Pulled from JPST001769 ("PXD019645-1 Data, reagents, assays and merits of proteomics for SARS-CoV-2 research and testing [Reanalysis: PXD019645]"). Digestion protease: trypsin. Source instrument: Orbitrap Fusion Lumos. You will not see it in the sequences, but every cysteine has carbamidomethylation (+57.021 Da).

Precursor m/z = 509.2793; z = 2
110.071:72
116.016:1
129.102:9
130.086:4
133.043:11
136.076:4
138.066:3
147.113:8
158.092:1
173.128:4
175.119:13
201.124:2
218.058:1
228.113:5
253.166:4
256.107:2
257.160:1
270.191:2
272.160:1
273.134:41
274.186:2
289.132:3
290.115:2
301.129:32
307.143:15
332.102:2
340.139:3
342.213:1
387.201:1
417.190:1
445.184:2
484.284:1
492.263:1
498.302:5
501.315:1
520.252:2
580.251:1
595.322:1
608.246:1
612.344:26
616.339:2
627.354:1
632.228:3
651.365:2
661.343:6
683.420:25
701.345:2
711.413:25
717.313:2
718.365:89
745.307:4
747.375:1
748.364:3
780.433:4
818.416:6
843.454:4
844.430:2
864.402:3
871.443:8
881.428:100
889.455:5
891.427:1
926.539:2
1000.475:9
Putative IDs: {"IRVENVCK": "very high"}
PTMs: only the fixed ones; Chemical formula: C42H76N14O13S; Precursor error: +0.3 ppm; Intensity explained: 25%; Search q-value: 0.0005
Interpreted peaks:
ion	m/z
y1-H2O	129.102
y1-NH3	130.086
immonium C(cam)	133.043
y1	147.113
b2-NH3	253.166
b2	270.191
y2-H2O	289.132
y2-NH3	290.115
y2	307.143
b4	498.302
y4	520.252
b5-NH3	595.322
b5	612.344
a6	683.420
b6	711.413
y6	748.364
b7	871.443